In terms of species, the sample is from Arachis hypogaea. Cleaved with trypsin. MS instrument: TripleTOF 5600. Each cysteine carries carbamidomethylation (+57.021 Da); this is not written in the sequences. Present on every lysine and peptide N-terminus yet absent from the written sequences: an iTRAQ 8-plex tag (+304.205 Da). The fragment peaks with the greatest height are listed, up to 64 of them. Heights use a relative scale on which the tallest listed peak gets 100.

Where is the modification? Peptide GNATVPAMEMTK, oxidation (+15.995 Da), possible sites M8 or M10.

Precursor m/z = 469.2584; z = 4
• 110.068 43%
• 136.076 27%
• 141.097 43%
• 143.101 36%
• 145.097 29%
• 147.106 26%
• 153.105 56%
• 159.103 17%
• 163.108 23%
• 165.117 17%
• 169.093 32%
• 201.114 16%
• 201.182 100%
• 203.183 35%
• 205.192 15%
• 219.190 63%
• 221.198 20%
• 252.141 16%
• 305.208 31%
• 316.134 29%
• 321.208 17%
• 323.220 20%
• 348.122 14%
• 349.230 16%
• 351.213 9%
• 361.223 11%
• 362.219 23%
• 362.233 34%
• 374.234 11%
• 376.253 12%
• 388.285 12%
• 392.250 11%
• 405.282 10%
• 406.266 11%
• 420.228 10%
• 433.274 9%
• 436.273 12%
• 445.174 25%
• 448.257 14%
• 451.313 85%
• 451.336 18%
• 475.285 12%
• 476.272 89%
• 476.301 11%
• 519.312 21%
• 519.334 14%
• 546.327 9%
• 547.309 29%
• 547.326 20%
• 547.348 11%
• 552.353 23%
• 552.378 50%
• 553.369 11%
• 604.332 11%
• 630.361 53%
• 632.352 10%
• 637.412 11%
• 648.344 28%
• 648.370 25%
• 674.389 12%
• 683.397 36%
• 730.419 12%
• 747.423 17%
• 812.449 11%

The evidence from y3 at 683.397 and y4 at 812.449 fits M8 and not M10. M8 carries the modification: GNATVPAM[Oxidation]EMTK.

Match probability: 0.95
Peak labels: 476.272 is b2; 451.313 is y1; 683.397 is y3; 362.233 is b1; 305.208 is cleaved tag; 547.309 is b3; 648.344 is b4; 445.174 is int PAM[Oxidation]E; 552.353 is y2; 519.312 is a3; 747.423 is b5; 812.449 is y4